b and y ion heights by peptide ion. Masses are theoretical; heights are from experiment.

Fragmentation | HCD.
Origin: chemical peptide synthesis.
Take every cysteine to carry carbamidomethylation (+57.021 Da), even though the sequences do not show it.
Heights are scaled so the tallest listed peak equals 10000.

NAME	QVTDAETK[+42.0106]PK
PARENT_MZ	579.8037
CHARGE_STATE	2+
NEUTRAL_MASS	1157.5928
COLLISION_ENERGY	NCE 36
147.113   1300 y(1), 228.134   1600 b(2), 244.166   10000 y(2), 329.182   400 b(3), 414.271   2800 y(3), 458.225   100 b(8)^2+, 515.319   3799 y(4), 644.361   2700 y(5), 715.398   4800 y(6), 830.425   3000 y(7)
931.473   6201 y(8), 1030.542   500 y(9)

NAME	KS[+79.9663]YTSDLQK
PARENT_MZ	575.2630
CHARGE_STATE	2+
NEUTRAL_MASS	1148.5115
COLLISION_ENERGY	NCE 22
147.113   7274 y(1), 275.171   2183 y(2), 296.101   2365 b(2), 388.255   9636 y(3), 503.282   1091 y(4), 590.314   2911 y(5), 691.362   2911 y(6), 762.271   7091 b(6), 854.425   7456 y(7), 875.355   2000 b(7)
1003.413   5093 b(8), 1021.424   10000 y(8)

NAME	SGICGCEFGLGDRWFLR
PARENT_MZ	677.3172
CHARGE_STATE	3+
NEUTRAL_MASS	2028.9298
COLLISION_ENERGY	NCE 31
145.061   300 b(2), 175.119   800 y(1), 258.145   700 b(3), 389.230   400 y(5)^2+, 418.175   200 b(4), 475.254   300 y(7)^2+, 531.796   100 y(8)^2+, 560.307   900 y(9)^2+, 621.351   300 y(4), 633.841   1700 y(10)^2+
698.362   1200 y(11)^2+, 777.452   500 y(5), 778.377   1600 y(12)^2+, 806.888   7998 y(13)^2+, 886.903   10000 y(14)^2+, 943.445   500 y(15)^2+, 971.956   100 y(16)^2+

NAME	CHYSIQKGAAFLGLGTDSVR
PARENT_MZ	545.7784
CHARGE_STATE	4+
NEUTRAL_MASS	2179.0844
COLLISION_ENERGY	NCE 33
175.119   1600 y(1), 274.187   400 y(2), 298.097   3000 b(2), 361.219   2700 y(3), 461.160   1500 b(3), 476.246   2900 y(4), 487.729   200 b(8)^2+, 523.248   500 b(9)^2+, 548.192   1100 b(4), 558.766   1400 b(10)^2+
577.294   2200 y(5), 632.301   2100 b(11)^2+, 634.315   10000 y(6), 661.276   1100 b(5), 717.353   1000 b(13)^2+, 747.400   700 y(7), 760.415   200 y(15)^2+, 789.335   2300 b(6), 804.421   1899 y(8), 974.451   200 b(8)

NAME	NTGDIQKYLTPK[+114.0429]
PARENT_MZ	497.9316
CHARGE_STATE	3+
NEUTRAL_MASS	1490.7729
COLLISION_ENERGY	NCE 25
179.608   600 y(2)^2+, 216.098   1600 b(2), 230.132   300 y(3)^2+, 261.156   1200 y(1), 358.208   10000 y(2), 388.146   300 b(4), 432.253   300 y(6)^2+, 459.256   2500 y(3), 460.727   300 b(8)^2+, 496.282   100 y(7)^2+
501.230   200 b(5), 517.269   200 b(9)^2+, 552.824   200 y(8)^2+, 567.793   600 b(10)^2+, 572.340   100 y(4), 610.338   500 y(9)^2+, 616.320   200 b(11)^2+, 629.289   200 b(6), 638.848   1200 y(10)^2+, 689.372   1100 y(11)^2+
735.404   300 y(5), 757.384   400 b(7), 863.499   300 y(6), 920.447   1100 b(8), 991.557   100 y(7), 1033.531   400 b(9), 1134.579   200 b(10)

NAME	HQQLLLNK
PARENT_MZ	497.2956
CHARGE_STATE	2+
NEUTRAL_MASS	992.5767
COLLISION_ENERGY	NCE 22
147.113   4199 y(1), 254.137   400 b(4)^2+, 261.156   8501 y(2), 266.125   8799 b(2), 310.679   700 b(5)^2+, 367.221   600 b(6)^2+, 374.240   4199 y(3), 394.183   1400 b(3), 428.766   3501 y(7)^2+, 487.324   1899 y(4)
507.267   3799 b(4), 600.408   1700 y(5), 620.352   8501 b(5), 728.466   8599 y(6), 733.436   9102 b(6), 847.478   4900 b(7), 856.525   10000 y(7)

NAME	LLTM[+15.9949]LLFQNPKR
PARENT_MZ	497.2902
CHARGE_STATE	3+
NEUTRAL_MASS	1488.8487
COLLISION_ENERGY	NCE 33
175.119   2600 y(1), 200.637   600 y(3)^2+, 227.175   4299 b(2), 257.658   200 y(4)^2+, 303.214   400 y(2), 321.688   400 y(5)^2+, 328.223   500 b(3), 395.222   4199 y(6)^2+, 400.267   4299 y(3), 451.764   3999 y(7)^2+
475.258   1500 b(4), 508.306   5801 y(8)^2+, 514.310   4199 y(4), 581.824   2600 y(9)^2+, 588.343   400 b(5), 632.348   4199 y(10)^2+, 642.368   5000 y(5), 688.890   700 y(11)^2+, 701.427   200 b(6), 789.437   10000 y(6)
902.521   5200 y(7), 1015.605   4700 y(8), 1162.640   200 y(9)